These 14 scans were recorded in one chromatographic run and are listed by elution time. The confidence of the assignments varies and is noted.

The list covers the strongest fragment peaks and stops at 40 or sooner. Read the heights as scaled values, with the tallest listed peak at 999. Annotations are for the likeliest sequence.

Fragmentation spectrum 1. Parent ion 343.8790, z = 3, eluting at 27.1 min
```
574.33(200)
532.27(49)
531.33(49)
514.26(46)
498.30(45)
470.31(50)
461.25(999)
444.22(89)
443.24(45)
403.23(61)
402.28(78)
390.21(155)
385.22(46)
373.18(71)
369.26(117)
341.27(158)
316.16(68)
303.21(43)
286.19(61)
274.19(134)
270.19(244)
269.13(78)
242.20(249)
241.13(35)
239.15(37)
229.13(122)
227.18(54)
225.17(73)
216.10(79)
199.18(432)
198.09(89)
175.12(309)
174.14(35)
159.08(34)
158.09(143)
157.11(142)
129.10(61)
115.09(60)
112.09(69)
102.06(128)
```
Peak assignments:
  102.06 immonium E
  112.09 immonium R-17
  129.10 y1-18
  242.20 a2
  270.19 b2
  286.19 y2-17
  303.21 y2
  341.27 a3
  369.26 b3
  385.22 internal-EVR
  402.28 y3
  470.31 a4
  498.30 b4
  514.26 internal-EEVR
  531.33 y4
Potential peptides: {"RIVEEVRK selected as M+1": "high, 99%"}
Chemical formula: C44H81N15O13
Calculated mass: 1027.6138 Da
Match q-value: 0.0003
Protein match: Translation initiation factor IF-2 (infB, Q8R5Z1)
Order not shown by the fragments: R1-I2, R7-K8

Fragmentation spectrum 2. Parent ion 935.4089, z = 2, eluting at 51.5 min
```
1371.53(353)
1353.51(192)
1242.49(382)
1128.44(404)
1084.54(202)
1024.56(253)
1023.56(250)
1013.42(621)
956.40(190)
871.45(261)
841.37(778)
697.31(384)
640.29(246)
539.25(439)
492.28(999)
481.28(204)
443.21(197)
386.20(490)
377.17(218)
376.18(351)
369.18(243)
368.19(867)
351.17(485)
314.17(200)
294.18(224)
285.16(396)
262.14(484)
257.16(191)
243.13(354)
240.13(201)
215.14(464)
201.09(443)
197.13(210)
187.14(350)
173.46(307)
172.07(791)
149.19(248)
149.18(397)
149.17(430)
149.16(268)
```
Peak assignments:
  172.07 b2
  187.14 internal-IT-28
  197.13 internal-IT-18
  215.14 internal-IT
  243.13 internal-IE
  257.16 a3
  262.14 y2
  285.16 b3
  368.19 b4-18
  369.18 b4-17
  376.18 y3
  386.20 b4
  481.28 b5-18
  539.25 y4
  640.29 y5
  697.31 y6
  841.37 y8
  956.40 y9
  1013.42 y10
  1128.44 y11
  1242.49 y12
  1353.51 y13-18
  1371.53 y13
Potential peptides: {"GNITIENN[+0.9840]GDGSGTYNDK": "high, 98%"}
Chemical formula: C75H116N22O34
Calculated mass: 1868.8024 Da
Precursor mass error: +0.4 ppm
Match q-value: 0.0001
Protein match: OmpA family protein (HMPREF0397_0908, D5RCH3)
Order not shown by the fragments: G1-N2, G11-S12, D17-K18

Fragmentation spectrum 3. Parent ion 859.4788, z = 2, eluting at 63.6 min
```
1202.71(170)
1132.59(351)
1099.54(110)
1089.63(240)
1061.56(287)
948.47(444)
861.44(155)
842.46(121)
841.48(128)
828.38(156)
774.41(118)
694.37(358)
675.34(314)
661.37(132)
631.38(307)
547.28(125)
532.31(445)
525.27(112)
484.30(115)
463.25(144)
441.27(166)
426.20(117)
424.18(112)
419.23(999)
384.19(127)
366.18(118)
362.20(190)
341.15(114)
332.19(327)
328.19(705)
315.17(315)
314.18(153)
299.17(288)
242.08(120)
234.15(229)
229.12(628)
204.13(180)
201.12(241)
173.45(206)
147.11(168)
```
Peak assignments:
  147.11 y1
  234.15 y2
  362.20 y3
  463.25 y4
  1089.63 y10
  1202.71 y11
Potential peptides: {"GSGSNLLGNK[+14.0157]VTLTQSK": "very low, 35%", "something else": "medium, 65%"}

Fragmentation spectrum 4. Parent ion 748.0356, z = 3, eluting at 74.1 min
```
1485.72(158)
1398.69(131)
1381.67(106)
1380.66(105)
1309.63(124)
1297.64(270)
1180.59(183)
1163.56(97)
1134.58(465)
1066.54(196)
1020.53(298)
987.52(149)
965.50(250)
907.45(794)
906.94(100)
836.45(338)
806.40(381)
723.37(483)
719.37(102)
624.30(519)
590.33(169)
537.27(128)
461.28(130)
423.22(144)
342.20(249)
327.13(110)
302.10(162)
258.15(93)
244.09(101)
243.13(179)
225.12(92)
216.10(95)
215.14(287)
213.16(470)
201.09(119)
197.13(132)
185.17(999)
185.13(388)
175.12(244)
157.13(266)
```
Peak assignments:
  175.12 y1
  185.17 a2
  197.13 internal-LT-18
  201.09 internal-EA
  213.16 b2
  215.14 internal-LT
  225.12 internal-IE-18
  243.13 internal-IE
  302.10 internal-DGE
  342.20 b3
  461.28 y4
  590.33 y5
  719.37 y6
  806.40 y7
  907.45 y8
  1020.53 y9
  1134.58 y10
  1297.64 y11
  1381.67 y12-17
  1398.69 y12
  1485.72 y13
Potential peptides: {"VIEIDGESTYNLTSEEASKR selected as M+1": "fairly high, 95%"}
Chemical formula: C94H153N25O38
Calculated mass: 2240.0808 Da
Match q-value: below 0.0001
Protein match: Peptidase, S41 family (ctpA, D5RD53)
Order not shown by the fragments: V1-I2, I4-E7, A17-K19

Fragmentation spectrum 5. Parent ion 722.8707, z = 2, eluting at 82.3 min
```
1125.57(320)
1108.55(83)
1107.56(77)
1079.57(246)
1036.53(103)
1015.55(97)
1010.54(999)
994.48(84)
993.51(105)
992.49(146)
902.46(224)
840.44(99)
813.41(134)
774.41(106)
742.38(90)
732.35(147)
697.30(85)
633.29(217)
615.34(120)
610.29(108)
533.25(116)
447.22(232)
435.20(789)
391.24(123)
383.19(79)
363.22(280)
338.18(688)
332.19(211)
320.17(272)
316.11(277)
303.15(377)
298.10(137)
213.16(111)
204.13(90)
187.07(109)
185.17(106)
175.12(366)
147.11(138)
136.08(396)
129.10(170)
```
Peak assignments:
  136.08 immonium Y
  175.12 y1
  303.15 b2-17
  320.17 b2
  435.20 b3
  840.44 y6
  994.48 b8
  1010.54 y8
  1108.55 y9-17
  1125.57 y9
Potential peptides: {"YRN[+0.9840]GIFNQYLR": "high, 98%"}
Chemical formula: C66H97N19O18
Calculated mass: 1443.7259 Da
Precursor mass error: +0.7 ppm
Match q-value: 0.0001
Protein match: Alpha-1,4 glucan phosphorylase (glgP, D5RDL7)
Order not shown by the fragments: Y1-R2, G4-I5, F6-Q8, Y9-L10

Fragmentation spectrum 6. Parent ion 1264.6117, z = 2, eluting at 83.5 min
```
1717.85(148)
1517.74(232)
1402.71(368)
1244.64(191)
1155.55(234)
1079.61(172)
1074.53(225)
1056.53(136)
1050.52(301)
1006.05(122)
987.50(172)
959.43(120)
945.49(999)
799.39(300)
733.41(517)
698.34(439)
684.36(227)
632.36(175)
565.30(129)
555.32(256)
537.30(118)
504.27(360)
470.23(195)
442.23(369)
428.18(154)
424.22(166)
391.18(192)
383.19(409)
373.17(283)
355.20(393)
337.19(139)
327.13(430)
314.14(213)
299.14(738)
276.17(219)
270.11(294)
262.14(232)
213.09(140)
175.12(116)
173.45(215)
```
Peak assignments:
  213.09 internal-PN[+0.9840]
  262.14 y2
  270.11 internal-PN[+0.9840]G
  299.14 a2
  314.14 internal-TPN[+0.9840]
  327.13 b2
  373.17 y3-18
  383.19 internal-PN[+0.9840]GI
  391.18 y3
  428.18 b3
  442.23 internal-PDTK
  470.23 internal-PN[+0.9840]GIS
  504.27 y4
  555.32 internal-PDTKI
  632.36 y5
  684.36 internal-PDTKIE
  733.41 y6
  945.49 y8
  1050.52 y20^2+
  1056.53 y9-18
  1074.53 y9
  1244.64 y11
  1402.71 y13
  1517.74 y14
  1717.85 y16
Potential peptides: {"YYTPN[+0.9840]GISIDGTGIEPDTKIEDK selected as M+1": "fairly high, 90%"}
Chemical formula: C111H171N25O42
Calculated mass: 2526.2013 Da
Protein match: Peptidase, S41 family (ctpA, D5RD53)
Order not shown by the fragments: P4-I7, S8-I9, G11-T12, G13-I14, P16-D17, D22-K23

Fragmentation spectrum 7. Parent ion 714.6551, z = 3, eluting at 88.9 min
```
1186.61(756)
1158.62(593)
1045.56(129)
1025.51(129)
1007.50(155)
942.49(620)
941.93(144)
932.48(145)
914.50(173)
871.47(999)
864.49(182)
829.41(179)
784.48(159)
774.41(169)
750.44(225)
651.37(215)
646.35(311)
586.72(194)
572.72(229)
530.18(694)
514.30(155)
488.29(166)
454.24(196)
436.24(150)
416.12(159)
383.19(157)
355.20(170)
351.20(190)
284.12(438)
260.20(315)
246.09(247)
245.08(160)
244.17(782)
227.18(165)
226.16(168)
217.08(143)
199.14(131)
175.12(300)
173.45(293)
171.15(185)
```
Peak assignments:
  175.12 y1
  436.24 y8^2+
  488.29 y4
  646.35 y6
  774.41 y7
  871.47 y8
  941.93 y17^2+
Potential peptides: {"MQSGEMEVELVPQGTLAER with a calcium ion in place of two protons (+37.947 Da) (unlocalised)": "low, 40%", "something else": "low, 60%"}

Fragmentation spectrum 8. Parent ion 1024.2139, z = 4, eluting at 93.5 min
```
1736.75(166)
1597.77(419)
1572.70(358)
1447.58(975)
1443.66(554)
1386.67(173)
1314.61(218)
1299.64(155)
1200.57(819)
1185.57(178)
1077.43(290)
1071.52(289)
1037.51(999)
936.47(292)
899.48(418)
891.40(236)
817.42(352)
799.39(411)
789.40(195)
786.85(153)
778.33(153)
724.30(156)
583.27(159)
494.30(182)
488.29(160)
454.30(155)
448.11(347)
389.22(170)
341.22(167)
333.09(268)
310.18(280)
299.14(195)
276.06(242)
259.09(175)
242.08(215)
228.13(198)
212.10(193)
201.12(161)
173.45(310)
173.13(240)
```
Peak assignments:
  173.13 internal-LS-28
  201.12 internal-LS
  212.10 internal-PN
  228.13 b2
  259.09 internal-EE
  276.06 internal-DC[+57.0215]
  299.14 internal-PNS
  310.18 y2
  333.09 internal-DC[+57.0215]G
  448.11 internal-DC[+57.0215]GD
  494.30 y4
  778.33 b13-17^2+
  786.85 b13^2+
  799.39 y14^2+
  817.42 y7
  899.48 b7
  1037.51 y9
  1071.52 b9
  1185.57 b10
  1200.57 y10
  1299.64 y11
  1314.61 b11
  1386.67 y12
  1443.66 b12
  1572.70 b13
  1597.77 y14
Potential peptides: {"INTWRVEGDNEEEYLSIDC[+57.0215]GDPNSVYGYGHEALYK selected as M+1": "fairly high, 90%"}
Chemical formula: C179H258N46O63S
Calculated mass: 4091.8120 Da
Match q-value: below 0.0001
Protein match: Oxidoreductase, NAD-binding domain protein (wlbA, D5RFG6)
Order not shown by the fragments: I1-N2, T3-E7, G8-D9, Y14-D21, P22-N23, G27-Y28, G29-E31, A32-L33, Y34-K35

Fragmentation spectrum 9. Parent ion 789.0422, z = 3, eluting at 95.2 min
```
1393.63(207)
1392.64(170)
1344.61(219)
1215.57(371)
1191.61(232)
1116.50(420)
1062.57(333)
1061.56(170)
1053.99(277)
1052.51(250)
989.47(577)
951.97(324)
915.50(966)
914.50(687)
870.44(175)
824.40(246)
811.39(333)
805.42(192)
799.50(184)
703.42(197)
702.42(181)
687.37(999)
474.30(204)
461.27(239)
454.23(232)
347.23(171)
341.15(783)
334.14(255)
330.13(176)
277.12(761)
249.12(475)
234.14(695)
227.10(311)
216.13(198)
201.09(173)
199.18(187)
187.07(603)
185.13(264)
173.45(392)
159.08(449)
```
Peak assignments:
  159.08 a2
  187.07 b2
  216.13 y2-18
  234.14 y2
  334.14 b3
  341.15 internal-PEN
  347.23 y3
  454.23 internal-PENI
  461.27 y4
  687.37 y6
  805.42 y13^2+
Potential peptides: {"GEFEYEFVRYEEVPENISK selected as M+1": "fairly high, 90%"}
Chemical formula: C108H154N24O36
Calculated mass: 2363.0958 Da
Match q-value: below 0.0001
Order not shown by the fragments: G1-E2, E4-E6, F7-V13, P14-E15, S18-K19

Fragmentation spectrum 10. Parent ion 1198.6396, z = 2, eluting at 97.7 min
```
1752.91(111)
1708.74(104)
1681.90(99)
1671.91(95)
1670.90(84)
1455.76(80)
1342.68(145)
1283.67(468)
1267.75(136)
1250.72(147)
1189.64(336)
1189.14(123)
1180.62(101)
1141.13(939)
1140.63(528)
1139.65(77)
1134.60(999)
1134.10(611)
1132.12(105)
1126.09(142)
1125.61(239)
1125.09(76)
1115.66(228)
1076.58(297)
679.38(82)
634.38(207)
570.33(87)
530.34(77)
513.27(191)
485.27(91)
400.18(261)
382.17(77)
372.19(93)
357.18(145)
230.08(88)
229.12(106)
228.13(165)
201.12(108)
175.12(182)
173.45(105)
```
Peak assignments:
  228.13 internal-GGL
  230.08 b3
  357.18 internal-ENI
  372.19 a5
  382.17 b5-18
  400.18 b5
  485.27 a6
  513.27 b6
  530.34 y4
  679.38 b8-18
  1125.09 b22^2+
  1132.12 y22-17^2+
  1140.63 y22^2+
  1141.13 y22^2+ isotope
  1189.14 precursor-18^2+
  1189.64 precursor-17^2+
  1250.72 y10-17
  1267.75 y10
  1752.91 y16-17
Potential peptides: {"DGGLGIIAGGGMEPELLRENIRK selected as M+1": "fairly high, 90%"}
Chemical formula: C102H175N31O33S
Calculated mass: 2394.2689 Da
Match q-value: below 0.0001
Protein match: Putative enoyl-[acyl-carrier-protein] reductase II (fabI, D5RC53)
Order not shown by the fragments: L4-G5, I7-E13, P14-E19, N20-R22

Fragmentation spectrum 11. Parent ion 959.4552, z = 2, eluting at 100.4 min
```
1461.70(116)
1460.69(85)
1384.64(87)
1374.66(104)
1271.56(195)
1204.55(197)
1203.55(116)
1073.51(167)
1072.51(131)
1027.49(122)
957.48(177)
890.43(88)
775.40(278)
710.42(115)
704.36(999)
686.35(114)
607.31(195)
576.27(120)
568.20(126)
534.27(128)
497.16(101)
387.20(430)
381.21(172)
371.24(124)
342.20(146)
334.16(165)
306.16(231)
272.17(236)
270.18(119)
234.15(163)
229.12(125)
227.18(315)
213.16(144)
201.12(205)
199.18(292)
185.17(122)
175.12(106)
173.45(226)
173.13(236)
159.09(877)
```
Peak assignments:
  159.09 immonium W
  173.13 a2
  201.12 b2
  229.12 internal-IN[+0.9840]
  234.15 y2
  306.16 internal-WF-28
  334.16 internal-WF
  381.21 y3
  387.20 b3
  497.16 internal-N[+0.9840]EHD
  534.27 b4
  607.31 y5
  686.35 y6-18
  704.36 y6
  775.40 y7
  890.43 y8
  1027.49 y9
  1271.56 y11
  1384.64 y12
Potential peptides: {"SIWFIN[+0.9840]EHDAPPEFSK": "fairly high, 95%"}
Chemical formula: C90H124N20O27
Calculated mass: 1916.8945 Da
Precursor mass error: +0.7 ppm
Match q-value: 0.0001
Protein match: Glycosyltransferase, group 1 family protein (HMPREF0397_1952, D5RFG7)
Order not shown by the fragments: S1-I2, N6-E7, P12-E13, S15-K16

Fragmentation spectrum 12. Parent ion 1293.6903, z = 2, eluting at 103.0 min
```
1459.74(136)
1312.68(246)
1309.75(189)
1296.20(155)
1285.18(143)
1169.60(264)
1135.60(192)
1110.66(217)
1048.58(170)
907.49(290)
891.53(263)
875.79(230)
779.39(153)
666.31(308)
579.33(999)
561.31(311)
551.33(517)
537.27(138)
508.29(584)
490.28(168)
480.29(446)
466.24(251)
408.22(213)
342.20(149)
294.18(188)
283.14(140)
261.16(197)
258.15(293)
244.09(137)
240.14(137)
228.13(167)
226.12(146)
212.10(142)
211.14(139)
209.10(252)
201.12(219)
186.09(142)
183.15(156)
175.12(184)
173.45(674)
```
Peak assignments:
  240.14 b3-18
  258.15 b3
  294.18 y2
  408.22 y3
  480.29 a5
  490.28 b5-18
  508.29 b5
  537.27 y4
  551.33 a6
  561.31 b6-18
  579.33 b6
  666.31 y5
  779.39 y6
  907.49 y7
  1135.60 y9
Potential peptides: {"LGSIHAPIGKVDFDLDKIEENFK selected as M+1": "fairly high, 90%"}
Chemical formula: C118H185N29O36
Calculated mass: 2584.3537 Da
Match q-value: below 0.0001
Protein match: Large ribosomal subunit protein uL1 (rplA, Q8RHI3)
Order not shown by the fragments: L1-S3, I4-H5, P7-D14, L15-D16, F22-K23

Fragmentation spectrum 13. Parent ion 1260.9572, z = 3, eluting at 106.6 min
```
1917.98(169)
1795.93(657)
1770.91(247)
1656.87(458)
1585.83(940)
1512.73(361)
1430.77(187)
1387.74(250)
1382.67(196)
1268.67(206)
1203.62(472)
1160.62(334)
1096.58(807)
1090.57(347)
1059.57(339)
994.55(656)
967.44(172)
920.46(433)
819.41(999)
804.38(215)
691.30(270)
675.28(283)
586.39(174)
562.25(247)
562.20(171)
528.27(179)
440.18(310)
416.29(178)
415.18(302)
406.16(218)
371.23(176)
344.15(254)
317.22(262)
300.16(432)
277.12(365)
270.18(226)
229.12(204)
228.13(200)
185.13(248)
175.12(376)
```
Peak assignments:
  317.22 y3
  371.23 y8-17^2+
  416.29 y4
  586.39 y6
  1059.57 y11
  1160.62 y12
  1387.74 y14
Potential peptides: {"GVGIYTTN[+0.9840]DNSLENTTLNNAGEINLTGDEATGLVAVK selected as M+1": "very low, 20%", "GVGIYTTNDN[+0.9840]SLENTTLNNAGEINLTGDEATGLVAVK selected as M+1": "very low, 15%", "GVGIYTTNDNSLENTTLNN[+0.9840]AGEINLTGDEATGLVAVK selected as M+1": "very low, 10%", "GVGIYTTNDNSLENTTLN[+0.9840]NAGEINLTGDEATGLVAVK selected as M+1": "very low, 5%", "something else": "low, 50%"}

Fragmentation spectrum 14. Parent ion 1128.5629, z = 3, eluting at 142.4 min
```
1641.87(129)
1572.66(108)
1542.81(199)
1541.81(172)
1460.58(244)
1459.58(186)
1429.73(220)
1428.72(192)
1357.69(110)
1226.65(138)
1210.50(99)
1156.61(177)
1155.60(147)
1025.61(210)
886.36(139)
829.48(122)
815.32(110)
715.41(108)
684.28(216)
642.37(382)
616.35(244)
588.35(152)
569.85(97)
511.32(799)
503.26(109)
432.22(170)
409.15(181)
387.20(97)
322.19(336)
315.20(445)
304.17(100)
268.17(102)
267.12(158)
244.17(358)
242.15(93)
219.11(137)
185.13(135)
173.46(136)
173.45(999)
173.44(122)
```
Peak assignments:
  219.11 y3^2+
  322.19 y2
  569.85 b10^2+
  684.28 y5
  815.32 y6
  829.48 b7
  886.36 y7
  1025.61 b9
  1459.58 y13
  1460.58 y13 isotope
  1572.66 y14
Potential peptides: {"KIETFPLPVIAVIN[+0.9840]GFALGGGC[+57.0215]ELAMSC[+57.0215]DFR": "fairly high, 85%", "something else": "very low, 15%"}
Chemical formula: C152H239N37O44S3
Calculated mass: 3382.6764 Da
Precursor mass error: -2.8 ppm
Protein match: Enoyl-CoA hydratase/isomerase family protein (crt, D5RAC1)
Order not shown by the fragments: K1-L7, P8-V9, A11-A17, G19-L24, S27-C28, F30-R31

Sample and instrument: The sample originates from Fusobacterium nucleatum subsp. nucleatum ATCC 23726. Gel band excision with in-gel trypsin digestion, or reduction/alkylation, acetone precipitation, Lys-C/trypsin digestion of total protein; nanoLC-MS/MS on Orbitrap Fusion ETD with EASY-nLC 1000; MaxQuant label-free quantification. The digest was prepared with trypsin. Recorded with HCD fragmentation (instrument: Orbitrap Fusion).